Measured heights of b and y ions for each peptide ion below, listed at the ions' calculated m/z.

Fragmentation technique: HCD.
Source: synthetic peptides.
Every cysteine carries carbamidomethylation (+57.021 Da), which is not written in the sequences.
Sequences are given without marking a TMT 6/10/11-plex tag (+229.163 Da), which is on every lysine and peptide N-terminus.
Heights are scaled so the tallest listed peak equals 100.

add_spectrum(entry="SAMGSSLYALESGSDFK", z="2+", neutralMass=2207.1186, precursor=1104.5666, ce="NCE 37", mass_to_charge=[523.344, 750.365, 388.239, 317.202, 376.276, 863.449, 1026.513, 663.333, 519.280, 1097.550, 576.301, 998.499, 869.457, 845.430, 782.425, 1111.583, 1182.620, 638.371, 725.403, 1210.634, 1345.684, 1339.677, 1685.789, 1545.800, 1426.708, 1689.853], int=[100, 73, 65, 54, 49, 48, 43, 42, 41, 33, 31, 31, 28, 20, 17, 16, 16, 11, 9, 8, 8, 7, 4, 3, 2, 2], annotation=["y2", "b6", "b2", "b1", "y1", "b7", "b8", "b5", "b3", "b9", "b4", "y7", "y6", "y14²⁺", "y5", "y8", "y9", "y3", "y4", "b10", "y10", "b11", "b15", "y12", "b12", "y14"])

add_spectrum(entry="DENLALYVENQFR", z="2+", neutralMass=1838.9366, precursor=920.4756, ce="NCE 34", mass_to_charge=[885.488, 772.404, 474.240, 588.283, 345.197, 701.367, 1139.584, 564.289, 175.119, 955.463, 1048.551, 1366.711, 1495.754, 792.400, 1068.547, 1147.620, 1252.668], int=[100, 94, 66, 66, 59, 59, 53, 47, 45, 45, 44, 44, 21, 18, 17, 17, 17], annotation=["b6", "b5", "b2", "b3", "b1", "b4", "y9", "y4", "y1", "y7", "b7", "y11", "y12", "y6", "y8", "b8", "y10"])

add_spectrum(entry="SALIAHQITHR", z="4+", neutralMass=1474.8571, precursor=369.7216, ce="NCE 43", mass_to_charge=[388.239, 317.202, 175.119, 501.323, 654.368, 526.310, 413.226, 312.178, 614.407, 685.445, 791.427, 156.593], int=[100, 93, 43, 31, 27, 20, 14, 13, 6, 4, 3, 1], annotation=["b2", "b1", "y1", "b3", "y5", "y4", "y3", "y2", "b4", "b5", "y6", "y2²⁺"])

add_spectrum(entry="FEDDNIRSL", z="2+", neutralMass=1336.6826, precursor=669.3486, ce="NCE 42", mass_to_charge=[736.335, 850.378, 602.362, 621.308, 717.389, 377.239, 506.281, 375.235, 832.416, 963.462, 219.134, 560.285, 961.458, 488.319, 132.102, 603.801], int=[100, 83, 77, 49, 46, 28, 28, 19, 15, 14, 13, 13, 13, 12, 9, 4], annotation=["b4", "b5", "y5", "b3", "y6", "b1", "b2", "y3", "y7", "b6", "y2", "b7²⁺", "y8", "y4", "y1", "b8²⁺"])

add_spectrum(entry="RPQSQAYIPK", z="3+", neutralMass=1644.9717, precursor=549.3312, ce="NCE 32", mass_to_charge=[473.328, 530.790, 587.333, 237.168, 449.259, 1060.574, 1173.658, 586.413, 376.276, 413.740, 749.476, 897.510, 820.513, 349.711, 386.271, 293.710, 306.195, 826.473], int=[100, 61, 48, 18, 18, 12, 11, 10, 8, 8, 6, 5, 4, 3, 3, 2, 1, 1], annotation=["y2", "b7²⁺", "b8²⁺", "y2²⁺", "b6²⁺", "b7", "b8", "y3", "y1", "b5²⁺", "y4", "b6", "y5", "b4²⁺", "b1", "y3²⁺", "b3²⁺", "b5"])

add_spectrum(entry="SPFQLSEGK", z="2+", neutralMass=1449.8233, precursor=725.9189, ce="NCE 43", mass_to_charge=[317.202, 433.297, 649.372, 689.382, 562.340, 762.456, 376.276, 561.323, 1134.636, 890.514, 802.466, 889.498, 1037.583, 1018.541, 414.255, 1075.562], int=[100, 67, 56, 37, 27, 27, 23, 22, 12, 10, 9, 6, 5, 4, 3, 1], annotation=["b1", "y2", "y4", "b4", "y3", "y5", "y1", "b3", "y8", "y6", "b5", "b6", "y7", "b7", "b2", "b8"])

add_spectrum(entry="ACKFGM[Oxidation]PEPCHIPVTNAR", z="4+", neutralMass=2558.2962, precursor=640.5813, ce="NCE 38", mass_to_charge=[657.368, 585.314, 698.362, 511.797, 826.904, 770.452, 461.247, 175.119, 329.188, 409.752, 483.286, 560.315, 907.511, 1164.594, 301.207, 582.801, 597.291, 246.156, 360.199, 746.888, 895.433], int=[100, 34, 30, 16, 13, 7, 6, 5, 5, 5, 3, 3, 3, 3, 2, 2, 2, 1, 1, 1, 1], annotation=["y6", "b6²⁺", "b8²⁺", "b5²⁺", "b10²⁺", "y7", "y4", "y1", "y6²⁺", "b3²⁺", "b4²⁺", "y5", "y8", "y10", "b1", "y10²⁺", "b11³⁺", "y2", "y3", "b9²⁺", "b11²⁺"])

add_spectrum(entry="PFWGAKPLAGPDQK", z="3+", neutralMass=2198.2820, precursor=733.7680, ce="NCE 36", mass_to_charge=[573.347, 1054.609, 504.334, 773.435, 376.276, 848.485, 678.416, 713.934, 844.473, 788.429, 474.291, 716.414, 863.506, 770.467, 742.445, 706.437, 717.392, 660.371, 1145.687, 912.514, 937.040, 619.361, 621.874, 741.956, 957.557, 358.711, 1426.861], int=[100, 94, 88, 83, 76, 62, 51, 50, 47, 41, 36, 33, 33, 31, 29, 28, 26, 23, 22, 14, 12, 10, 8, 8, 8, 6, 5], annotation=["b6²⁺", "y8", "y2", "y5", "y1", "b12²⁺", "b8²⁺", "b9²⁺", "y6", "b5", "b2", "y4", "y12²⁺", "y11²⁺", "b10²⁺", "y9²⁺", "b4", "b3", "b6", "b13²⁺", "y13²⁺", "y3", "b7²⁺", "y10²⁺", "y7", "y4²⁺", "b9"])

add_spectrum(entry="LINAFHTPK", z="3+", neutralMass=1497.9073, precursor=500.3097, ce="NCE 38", mass_to_charge=[473.328, 641.418, 788.487, 570.381, 376.276, 574.376, 343.254, 456.338, 463.276, 513.800, 237.168, 711.435, 356.221], int=[100, 53, 44, 33, 28, 18, 11, 11, 7, 6, 4, 3, 2], annotation=["y2", "b4", "b5", "b3", "y1", "y3", "b1", "b2", "b6²⁺", "b7²⁺", "y2²⁺", "y4", "y4²⁺"])

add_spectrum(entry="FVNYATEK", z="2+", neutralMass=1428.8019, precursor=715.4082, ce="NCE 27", mass_to_charge=[377.239, 476.307, 954.509, 376.276, 677.403, 1053.578, 590.350, 753.413, 606.366, 824.450, 505.318, 840.466, 925.498], int=[100, 83, 83, 82, 69, 69, 58, 51, 47, 43, 41, 40, 21], annotation=["b1", "b2", "y6", "y1", "y4", "y7", "b3", "b4", "y3", "b5", "y2", "y5", "b6"])

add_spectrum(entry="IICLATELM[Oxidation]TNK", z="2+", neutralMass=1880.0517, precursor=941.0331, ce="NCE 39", mass_to_charge=[343.254, 456.338, 616.369, 490.319, 376.276, 800.490, 729.453, 591.366, 1030.580, 901.538, 1143.665, 738.402, 851.486, 1081.576, 1152.613, 980.528, 1425.728], int=[100, 51, 46, 38, 33, 28, 27, 26, 19, 13, 10, 4, 3, 2, 2, 1, 1], annotation=["b1", "b2", "b3", "y2", "y1", "b5", "b4", "y3", "b7", "b6", "b8", "y4", "y5", "y7", "y8", "y6", "y10"])

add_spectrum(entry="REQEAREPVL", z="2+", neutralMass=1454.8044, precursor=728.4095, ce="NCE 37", mass_to_charge=[564.802, 684.404, 500.280, 772.415, 386.271, 328.223, 662.862, 1070.548, 941.505, 613.328, 231.170, 515.314, 457.266], int=[100, 79, 71, 61, 40, 33, 33, 27, 20, 14, 13, 13, 6], annotation=["b7²⁺", "y6", "b6²⁺", "b4", "b1", "y3", "b9²⁺", "y9", "y8", "b8²⁺", "y2", "b2", "y4"])